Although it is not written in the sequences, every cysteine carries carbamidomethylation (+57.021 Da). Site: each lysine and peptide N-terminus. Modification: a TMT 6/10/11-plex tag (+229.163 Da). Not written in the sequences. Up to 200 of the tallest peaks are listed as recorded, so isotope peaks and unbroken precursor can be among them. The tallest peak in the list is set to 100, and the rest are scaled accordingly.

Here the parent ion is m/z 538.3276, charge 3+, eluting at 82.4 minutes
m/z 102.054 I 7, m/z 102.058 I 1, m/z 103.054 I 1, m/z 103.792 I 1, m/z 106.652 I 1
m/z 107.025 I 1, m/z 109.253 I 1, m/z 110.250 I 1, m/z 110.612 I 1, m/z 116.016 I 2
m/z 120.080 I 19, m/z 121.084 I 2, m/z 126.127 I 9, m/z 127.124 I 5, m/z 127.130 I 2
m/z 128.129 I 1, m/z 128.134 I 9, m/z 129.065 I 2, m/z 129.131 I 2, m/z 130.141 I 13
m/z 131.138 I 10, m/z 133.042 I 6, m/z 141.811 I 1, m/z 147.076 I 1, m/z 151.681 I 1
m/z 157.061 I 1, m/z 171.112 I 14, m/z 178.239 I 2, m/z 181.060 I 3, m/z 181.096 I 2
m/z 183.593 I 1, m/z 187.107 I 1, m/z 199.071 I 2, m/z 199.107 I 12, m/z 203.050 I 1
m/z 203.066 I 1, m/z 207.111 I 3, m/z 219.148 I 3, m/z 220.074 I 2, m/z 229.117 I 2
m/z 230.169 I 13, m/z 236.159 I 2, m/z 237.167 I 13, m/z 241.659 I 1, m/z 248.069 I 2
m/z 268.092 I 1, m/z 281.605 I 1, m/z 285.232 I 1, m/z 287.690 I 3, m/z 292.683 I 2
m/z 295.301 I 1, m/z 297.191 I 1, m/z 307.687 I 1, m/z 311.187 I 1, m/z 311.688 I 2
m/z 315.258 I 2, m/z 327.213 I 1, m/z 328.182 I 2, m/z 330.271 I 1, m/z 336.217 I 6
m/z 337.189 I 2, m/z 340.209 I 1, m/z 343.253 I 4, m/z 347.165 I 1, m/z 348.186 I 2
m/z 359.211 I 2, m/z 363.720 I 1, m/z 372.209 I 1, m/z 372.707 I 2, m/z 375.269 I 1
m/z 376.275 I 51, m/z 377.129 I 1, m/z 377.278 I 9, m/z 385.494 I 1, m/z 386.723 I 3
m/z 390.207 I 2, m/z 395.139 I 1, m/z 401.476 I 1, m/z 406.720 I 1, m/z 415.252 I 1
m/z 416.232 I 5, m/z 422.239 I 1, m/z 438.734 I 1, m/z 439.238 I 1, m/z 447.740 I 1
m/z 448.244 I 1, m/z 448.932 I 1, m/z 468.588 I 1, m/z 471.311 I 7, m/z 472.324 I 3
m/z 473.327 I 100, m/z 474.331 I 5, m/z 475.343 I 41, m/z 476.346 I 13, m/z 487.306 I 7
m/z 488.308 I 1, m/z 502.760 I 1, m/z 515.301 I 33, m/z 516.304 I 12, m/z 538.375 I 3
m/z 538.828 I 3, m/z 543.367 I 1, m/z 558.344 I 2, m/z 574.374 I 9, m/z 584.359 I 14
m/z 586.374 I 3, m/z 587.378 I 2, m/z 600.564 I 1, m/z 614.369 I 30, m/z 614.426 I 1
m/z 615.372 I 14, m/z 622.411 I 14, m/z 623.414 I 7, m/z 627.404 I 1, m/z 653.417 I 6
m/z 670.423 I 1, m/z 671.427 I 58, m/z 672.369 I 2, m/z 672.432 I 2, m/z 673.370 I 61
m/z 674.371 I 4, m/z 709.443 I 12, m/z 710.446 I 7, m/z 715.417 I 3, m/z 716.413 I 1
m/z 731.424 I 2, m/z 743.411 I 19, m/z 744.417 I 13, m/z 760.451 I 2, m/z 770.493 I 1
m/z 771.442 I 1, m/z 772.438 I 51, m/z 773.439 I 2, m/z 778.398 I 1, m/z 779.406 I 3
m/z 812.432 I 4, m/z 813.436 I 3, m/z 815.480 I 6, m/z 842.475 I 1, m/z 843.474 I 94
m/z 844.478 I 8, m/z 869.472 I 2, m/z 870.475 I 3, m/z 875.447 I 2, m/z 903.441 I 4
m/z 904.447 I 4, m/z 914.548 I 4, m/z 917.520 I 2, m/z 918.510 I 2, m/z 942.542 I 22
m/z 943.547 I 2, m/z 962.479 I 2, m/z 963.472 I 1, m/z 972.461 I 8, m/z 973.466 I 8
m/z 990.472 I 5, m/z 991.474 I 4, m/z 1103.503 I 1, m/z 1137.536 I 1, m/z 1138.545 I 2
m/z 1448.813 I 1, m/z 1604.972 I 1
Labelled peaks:
y2: 473.327
b6: 843.474
b4: 673.370
y4: 671.427
y1: 376.275
b5: 772.438
b7: 942.542
VA internal: 171.112
reporter ion: 130.141
tag ion: 230.169
y2²⁺: 237.167
PT internal: 199.107
reporter ion: 131.138
reporter ion: 128.134
reporter ion: 126.127
y1+i: 377.278
y3: 574.374
b6+i: 844.478
b2: 471.311
a6: 815.480
y4²⁺: 336.217
y4-H2O: 653.417
reporter ion: 127.124
y2+i: 474.331
a7: 914.548
b4+i: 674.371
b1: 343.253
y3²⁺: 287.690
b3: 558.344
b7+i: 943.547
y4+i: 672.432
b5+i: 773.439
a1: 315.258
reporter ion: 129.131
PT-H2O internal: 181.096
reporter ion: 127.130
y5: 770.493
y4-H2O²⁺: 327.213
SD internal: 203.066
reporter ion: 128.129
Best candidate: LQSDVAVPTPK
Chance of being right: 0.99
Mods: only the fixed ones
Elemental formula: C67[13C]8H127N15[15N]2O21
Monoisotopic mass: 1611.9602 Da
Error: +0.5 ppm
Backbone bonds with an ion: 10 of 10
Observed mass: 1611.961 Da
Order not fixed by the main ion series: none

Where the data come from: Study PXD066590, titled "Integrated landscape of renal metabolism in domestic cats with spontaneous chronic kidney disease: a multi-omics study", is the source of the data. Species: Felis catus. The sample: material: kidney cortex. Protein digestion was performed with trypsin. The mass spectrometer was Orbitrap Fusion Lumos.